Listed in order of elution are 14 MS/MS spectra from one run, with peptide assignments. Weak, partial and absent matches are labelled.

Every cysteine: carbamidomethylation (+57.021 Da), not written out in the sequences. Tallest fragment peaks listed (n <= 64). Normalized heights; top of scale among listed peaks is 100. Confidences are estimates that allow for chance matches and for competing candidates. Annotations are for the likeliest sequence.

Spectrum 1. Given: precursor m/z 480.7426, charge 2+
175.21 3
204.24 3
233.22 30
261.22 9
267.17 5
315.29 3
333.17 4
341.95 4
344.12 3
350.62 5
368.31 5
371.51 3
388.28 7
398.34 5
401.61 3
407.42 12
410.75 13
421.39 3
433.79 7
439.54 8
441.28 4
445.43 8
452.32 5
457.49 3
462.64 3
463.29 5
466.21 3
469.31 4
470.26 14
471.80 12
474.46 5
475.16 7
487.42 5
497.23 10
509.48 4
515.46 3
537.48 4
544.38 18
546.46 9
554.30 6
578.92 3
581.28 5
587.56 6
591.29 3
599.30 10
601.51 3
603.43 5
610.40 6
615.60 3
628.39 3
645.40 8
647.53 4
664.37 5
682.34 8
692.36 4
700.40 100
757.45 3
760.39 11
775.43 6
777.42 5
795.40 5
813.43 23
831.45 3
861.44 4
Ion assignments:
y2	204.24
a2	233.22
b2	261.22
y3	333.17
b3-H2O	344.12
y7²⁺	407.42
y4-H2O	452.32
a4	463.29
y4	470.26
precursor-H2O²⁺	471.80
y5-H2O	581.28
y5	599.30
b5-H2O	610.40
b5	628.39
y6-H2O	682.34
y6	700.40
b6	757.45
y7-H2O	795.40
y7	813.43
First choice: FLTEHEGK
Confidence: 98%
Theoretical neutral mass: 959.4712 Da | Order not fixed by the main ion series: G7-K8

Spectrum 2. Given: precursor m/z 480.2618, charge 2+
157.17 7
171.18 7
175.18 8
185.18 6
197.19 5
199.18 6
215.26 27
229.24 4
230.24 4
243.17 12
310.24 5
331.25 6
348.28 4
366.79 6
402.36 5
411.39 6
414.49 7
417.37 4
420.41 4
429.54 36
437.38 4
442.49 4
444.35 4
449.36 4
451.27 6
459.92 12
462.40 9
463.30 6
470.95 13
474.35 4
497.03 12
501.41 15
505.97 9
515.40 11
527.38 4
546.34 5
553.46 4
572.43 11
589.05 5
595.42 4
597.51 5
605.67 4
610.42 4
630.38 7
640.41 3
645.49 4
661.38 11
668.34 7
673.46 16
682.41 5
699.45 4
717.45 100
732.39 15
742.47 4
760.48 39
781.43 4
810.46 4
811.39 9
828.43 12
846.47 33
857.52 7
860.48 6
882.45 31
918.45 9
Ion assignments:
y1-H2O	157.17
y1	175.18
a2	215.26
b2	243.17
y4	501.41
y5	630.38
b6-H2O	668.34
y6-H2O	699.45
y6	717.45
y7-H2O	828.43
y7	846.47
First choice: LESENIVR
Confidence: 90%
Theoretical neutral mass: 958.5084 Da | Order not fixed by the main ion series: N5-V7

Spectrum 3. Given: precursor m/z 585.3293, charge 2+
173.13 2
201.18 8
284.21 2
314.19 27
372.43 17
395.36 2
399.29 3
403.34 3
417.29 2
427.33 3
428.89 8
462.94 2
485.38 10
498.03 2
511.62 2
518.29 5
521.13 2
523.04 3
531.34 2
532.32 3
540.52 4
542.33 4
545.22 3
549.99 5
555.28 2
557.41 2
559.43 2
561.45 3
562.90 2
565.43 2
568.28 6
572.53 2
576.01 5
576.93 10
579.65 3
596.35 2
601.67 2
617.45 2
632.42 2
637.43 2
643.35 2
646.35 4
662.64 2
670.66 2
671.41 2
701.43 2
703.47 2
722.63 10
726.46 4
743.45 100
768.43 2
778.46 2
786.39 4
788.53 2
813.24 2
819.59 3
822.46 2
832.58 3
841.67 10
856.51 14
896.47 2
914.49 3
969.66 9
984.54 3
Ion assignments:
a2	173.13
b2	201.18
b3	314.19
y6²⁺	372.43
a4	399.29
y3	403.34
b4	427.33
y7²⁺	428.89
y8²⁺	485.38
y4	518.29
y9²⁺	549.99
y5	646.35
y6-NH3	726.46
y6	743.45
y7	856.51
y8	969.66
First choice: AELLPKDRVE
Confidence: 99%
Theoretical neutral mass: 1168.6452 Da | Order not fixed by the main ion series: R8-E10

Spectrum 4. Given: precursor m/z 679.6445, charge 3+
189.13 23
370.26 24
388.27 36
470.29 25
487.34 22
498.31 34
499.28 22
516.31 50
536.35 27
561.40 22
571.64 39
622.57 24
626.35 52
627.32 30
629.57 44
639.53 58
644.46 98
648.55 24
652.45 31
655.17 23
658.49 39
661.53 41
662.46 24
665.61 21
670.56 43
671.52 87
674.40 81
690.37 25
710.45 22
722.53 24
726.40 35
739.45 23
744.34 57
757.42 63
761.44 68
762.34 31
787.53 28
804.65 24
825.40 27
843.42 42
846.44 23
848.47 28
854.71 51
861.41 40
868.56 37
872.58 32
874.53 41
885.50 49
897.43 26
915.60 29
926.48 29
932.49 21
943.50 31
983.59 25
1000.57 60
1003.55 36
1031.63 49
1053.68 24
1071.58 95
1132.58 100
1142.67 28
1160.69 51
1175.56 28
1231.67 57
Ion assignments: no ion series assigned
First choice: unidentified

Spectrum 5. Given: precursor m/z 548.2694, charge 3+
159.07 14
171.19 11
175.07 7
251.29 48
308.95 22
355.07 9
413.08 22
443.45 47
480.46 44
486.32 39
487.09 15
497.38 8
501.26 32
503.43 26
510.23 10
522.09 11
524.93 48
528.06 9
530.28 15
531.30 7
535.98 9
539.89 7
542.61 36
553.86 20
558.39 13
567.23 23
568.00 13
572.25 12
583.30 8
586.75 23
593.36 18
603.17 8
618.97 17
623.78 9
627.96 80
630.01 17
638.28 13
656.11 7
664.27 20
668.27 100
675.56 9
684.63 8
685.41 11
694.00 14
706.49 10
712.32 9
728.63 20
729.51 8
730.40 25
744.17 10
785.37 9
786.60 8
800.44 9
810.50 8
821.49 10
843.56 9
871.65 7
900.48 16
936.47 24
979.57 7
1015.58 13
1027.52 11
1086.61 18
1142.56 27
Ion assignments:
y1	175.07
y5²⁺	251.29
y5	501.26
precursor-H2O³⁺	542.61
a6	603.17
b13²⁺	664.27
y8	800.44
b8	843.56
b11	1142.56
First choice: TELGDDPDVEALAAAR
Confidence: 40%

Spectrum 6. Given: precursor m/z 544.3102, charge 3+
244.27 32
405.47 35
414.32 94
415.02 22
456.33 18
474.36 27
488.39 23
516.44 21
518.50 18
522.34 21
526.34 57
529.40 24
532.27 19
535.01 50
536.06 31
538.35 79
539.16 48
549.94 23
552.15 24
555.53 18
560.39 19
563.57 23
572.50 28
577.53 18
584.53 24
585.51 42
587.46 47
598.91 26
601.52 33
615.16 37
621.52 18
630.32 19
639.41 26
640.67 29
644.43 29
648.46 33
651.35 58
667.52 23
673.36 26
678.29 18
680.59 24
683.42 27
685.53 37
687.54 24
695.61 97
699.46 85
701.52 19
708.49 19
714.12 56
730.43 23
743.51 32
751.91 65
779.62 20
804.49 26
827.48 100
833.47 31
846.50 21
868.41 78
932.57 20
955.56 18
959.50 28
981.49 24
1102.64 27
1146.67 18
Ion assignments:
y2	244.27
y7²⁺	414.32
y4	488.39
b5	529.40
precursor-H2O³⁺	538.35
y9²⁺	552.15
b10-H2O²⁺	563.57
b10²⁺	572.50
y10²⁺	601.52
y12²⁺	695.61
y6	699.46
y13²⁺	751.91
b7	804.49
y7	827.48
b8	932.57
y8	955.56
y9	1102.64
First choice: KIGMVFQKPNPFPK
Confidence: 98%
Theoretical neutral mass: 1629.9065 Da | Order not fixed by the main ion series: G3-M4, P9-N10, P11-F12, P13-K14

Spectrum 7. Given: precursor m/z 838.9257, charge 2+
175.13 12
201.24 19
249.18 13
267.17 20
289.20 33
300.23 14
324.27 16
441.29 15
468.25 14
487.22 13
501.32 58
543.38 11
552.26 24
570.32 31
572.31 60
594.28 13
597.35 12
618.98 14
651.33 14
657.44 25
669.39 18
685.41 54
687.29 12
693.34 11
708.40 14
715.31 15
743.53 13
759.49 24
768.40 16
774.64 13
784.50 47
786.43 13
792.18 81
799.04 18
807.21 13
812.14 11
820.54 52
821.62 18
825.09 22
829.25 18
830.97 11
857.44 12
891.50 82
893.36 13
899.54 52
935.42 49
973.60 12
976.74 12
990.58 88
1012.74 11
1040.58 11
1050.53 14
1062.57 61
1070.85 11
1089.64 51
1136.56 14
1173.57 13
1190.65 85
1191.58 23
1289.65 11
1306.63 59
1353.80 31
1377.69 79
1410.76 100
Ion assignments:
y1	175.13
b2-H2O	249.18
b2	267.17
y3	289.20
b3	324.27
b4	487.22
y6	570.32
y7	657.44
b6-H2O	669.39
b6	687.29
b7-H2O	768.40
y15²⁺	774.64
b7	786.43
y8	820.54
y8 isotope	821.62
b8	857.44
y9	891.50
y10-NH3	973.60
y10	990.58
y11	1089.64
y12	1190.65
y12 isotope	1191.58
a12	1289.65
y13	1353.80
y14	1410.76
First choice: EHGYTVVAYSPLAGGR
Confidence: 99%
Theoretical neutral mass: 1675.8318 Da | Order not fixed by the main ion series: P11-A13

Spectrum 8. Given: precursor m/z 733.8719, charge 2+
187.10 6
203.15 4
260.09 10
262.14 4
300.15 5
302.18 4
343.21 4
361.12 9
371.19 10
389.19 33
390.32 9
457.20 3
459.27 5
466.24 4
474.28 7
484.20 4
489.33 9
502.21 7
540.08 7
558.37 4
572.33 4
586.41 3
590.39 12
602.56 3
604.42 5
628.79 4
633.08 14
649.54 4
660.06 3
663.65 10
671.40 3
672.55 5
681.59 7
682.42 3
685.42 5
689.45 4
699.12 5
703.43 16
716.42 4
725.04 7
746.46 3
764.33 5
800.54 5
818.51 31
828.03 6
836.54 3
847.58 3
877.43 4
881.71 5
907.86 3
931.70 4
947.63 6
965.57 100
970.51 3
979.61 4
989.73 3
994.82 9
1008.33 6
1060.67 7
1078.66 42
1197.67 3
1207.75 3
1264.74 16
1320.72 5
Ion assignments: no ion series assigned
First choice: no confident match

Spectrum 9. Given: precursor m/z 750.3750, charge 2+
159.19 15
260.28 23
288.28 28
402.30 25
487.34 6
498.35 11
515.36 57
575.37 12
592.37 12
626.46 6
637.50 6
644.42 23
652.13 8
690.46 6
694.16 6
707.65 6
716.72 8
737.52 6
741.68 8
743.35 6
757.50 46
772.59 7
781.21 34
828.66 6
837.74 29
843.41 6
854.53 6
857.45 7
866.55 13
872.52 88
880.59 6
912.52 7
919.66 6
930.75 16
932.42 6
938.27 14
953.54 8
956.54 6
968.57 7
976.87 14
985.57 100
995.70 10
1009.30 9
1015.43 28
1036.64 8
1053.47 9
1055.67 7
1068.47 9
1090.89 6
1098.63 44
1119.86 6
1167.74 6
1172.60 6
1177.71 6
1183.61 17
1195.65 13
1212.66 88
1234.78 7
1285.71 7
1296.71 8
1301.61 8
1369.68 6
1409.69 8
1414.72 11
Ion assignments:
immonium W	159.19
a2	260.28
b2	288.28
b3	402.30
a4	487.34
b4-NH3 or y4-NH3	498.35
y4 or b4	515.36
y5-H2O	626.46
y5	644.42
precursor-H2O²⁺	741.68
b6	743.35
y6	757.50
y7-H2O	854.53
y7	872.52
y8	985.57
y9	1098.63
y10-NH3	1195.65
y10	1212.66
First choice: TWNLLDLEPNER
Confidence: 95%
Theoretical neutral mass: 1498.7416 Da | Order not fixed by the main ion series: T1-W2, E8-R12

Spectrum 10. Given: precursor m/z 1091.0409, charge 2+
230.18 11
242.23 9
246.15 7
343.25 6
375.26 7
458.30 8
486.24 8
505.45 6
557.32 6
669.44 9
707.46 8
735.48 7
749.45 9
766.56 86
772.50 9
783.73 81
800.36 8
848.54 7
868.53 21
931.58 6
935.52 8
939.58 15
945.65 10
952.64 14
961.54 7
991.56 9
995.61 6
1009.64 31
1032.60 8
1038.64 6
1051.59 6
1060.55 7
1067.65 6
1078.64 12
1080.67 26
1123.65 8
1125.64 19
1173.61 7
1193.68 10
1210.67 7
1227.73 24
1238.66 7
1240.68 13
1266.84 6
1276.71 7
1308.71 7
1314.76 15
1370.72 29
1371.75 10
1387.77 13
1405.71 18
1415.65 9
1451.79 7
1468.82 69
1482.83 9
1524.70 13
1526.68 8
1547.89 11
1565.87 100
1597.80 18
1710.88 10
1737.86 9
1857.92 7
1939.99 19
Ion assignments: no ion series assigned
First choice: no peptide assigned

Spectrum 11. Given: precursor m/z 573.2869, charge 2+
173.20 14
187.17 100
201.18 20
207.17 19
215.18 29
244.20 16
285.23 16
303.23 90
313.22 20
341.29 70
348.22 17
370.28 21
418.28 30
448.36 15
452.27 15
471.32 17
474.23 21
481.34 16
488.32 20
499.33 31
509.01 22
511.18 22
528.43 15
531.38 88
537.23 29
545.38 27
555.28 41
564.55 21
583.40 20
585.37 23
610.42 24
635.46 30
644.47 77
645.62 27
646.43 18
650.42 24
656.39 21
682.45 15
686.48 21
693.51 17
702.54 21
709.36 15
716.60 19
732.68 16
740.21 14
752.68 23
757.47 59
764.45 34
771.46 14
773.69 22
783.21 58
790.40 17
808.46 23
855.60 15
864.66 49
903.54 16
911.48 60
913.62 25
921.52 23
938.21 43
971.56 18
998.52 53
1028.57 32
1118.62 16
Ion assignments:
a2	207.17
y2	244.20
y3	341.29
y4-NH3	471.32
y4	488.32
b4	511.18
precursor-H2O²⁺	564.55
y5	635.46
y6	764.45
y7	911.48
y8	998.52
First choice: FSFEFFPPK
Confidence: 95%
Theoretical neutral mass: 1144.5593 Da | Order not fixed by the main ion series: P8-K9

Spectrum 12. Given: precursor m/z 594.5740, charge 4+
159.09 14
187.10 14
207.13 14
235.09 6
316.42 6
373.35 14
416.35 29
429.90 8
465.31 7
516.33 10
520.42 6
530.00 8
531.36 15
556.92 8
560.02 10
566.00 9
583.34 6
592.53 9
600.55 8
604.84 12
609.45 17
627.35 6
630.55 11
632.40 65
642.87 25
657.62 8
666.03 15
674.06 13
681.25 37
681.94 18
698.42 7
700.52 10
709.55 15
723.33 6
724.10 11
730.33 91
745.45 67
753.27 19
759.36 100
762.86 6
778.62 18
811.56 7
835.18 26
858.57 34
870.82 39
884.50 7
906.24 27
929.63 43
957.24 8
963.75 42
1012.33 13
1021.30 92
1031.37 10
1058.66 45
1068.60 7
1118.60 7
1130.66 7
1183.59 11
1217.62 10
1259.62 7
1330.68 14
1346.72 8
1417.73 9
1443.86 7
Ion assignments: no ion series assigned
First choice: not identified

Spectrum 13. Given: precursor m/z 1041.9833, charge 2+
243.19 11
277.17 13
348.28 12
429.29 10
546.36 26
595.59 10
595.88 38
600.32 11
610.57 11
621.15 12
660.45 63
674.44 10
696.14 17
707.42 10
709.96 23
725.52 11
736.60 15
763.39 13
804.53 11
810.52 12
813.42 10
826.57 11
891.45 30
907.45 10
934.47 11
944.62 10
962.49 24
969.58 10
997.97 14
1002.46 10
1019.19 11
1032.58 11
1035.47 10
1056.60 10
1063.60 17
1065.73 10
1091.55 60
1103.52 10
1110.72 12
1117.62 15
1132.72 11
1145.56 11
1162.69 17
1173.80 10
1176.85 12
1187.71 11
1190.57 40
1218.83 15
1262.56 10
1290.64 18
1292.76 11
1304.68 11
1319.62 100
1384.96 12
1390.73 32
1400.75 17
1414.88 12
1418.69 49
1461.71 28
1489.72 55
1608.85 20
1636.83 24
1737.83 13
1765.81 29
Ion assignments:
y4-H2O	429.29
b10²⁺	546.36
b11²⁺	595.88
b6	600.32
b12²⁺	660.45
b13²⁺	709.96
b7	763.39
b8	891.45
a9	934.47
b9	962.49
b10	1091.55
y10-H2O	1103.52
b11	1190.57
b12	1319.62
a13	1390.73
b13-H2O	1400.75
b13	1418.69
a14	1461.71
b14	1489.72
b15	1636.83
a16	1737.83
b16	1765.81
First choice: GAADREYQAEVEVAFELEG
Confidence: 98%
Theoretical neutral mass: 2081.9542 Da | Order not fixed by the main ion series: G1-E6, L17-G19

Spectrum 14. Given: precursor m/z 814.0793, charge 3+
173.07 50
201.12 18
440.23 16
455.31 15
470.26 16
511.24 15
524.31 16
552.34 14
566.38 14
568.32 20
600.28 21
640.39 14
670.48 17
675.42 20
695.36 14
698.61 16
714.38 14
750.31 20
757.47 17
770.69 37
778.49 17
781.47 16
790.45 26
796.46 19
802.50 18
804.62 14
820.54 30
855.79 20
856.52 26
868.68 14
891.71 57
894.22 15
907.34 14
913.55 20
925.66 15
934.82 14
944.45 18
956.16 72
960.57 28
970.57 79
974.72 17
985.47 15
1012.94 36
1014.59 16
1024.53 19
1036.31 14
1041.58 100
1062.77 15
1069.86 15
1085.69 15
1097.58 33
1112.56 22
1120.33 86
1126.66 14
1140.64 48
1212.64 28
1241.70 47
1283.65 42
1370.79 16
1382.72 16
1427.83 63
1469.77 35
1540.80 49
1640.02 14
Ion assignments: no ion series assigned
First choice: not identified

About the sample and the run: Sample details: run type: fraction series; organism: Candidatus Nanohaloarchaeum antarcticus with Halorubrum lacusprofundi (enrichment co-culture); material: cells (whole cell protein extract); extract: SDS-PAGE gel slice, in-gel trypsin digest; fraction: gel slice below 52 kDa. Digestion of the proteins employed trypsin. MS used: Orbitrap Fusion Lumos. Fragment tolerance: 0.5 m/z.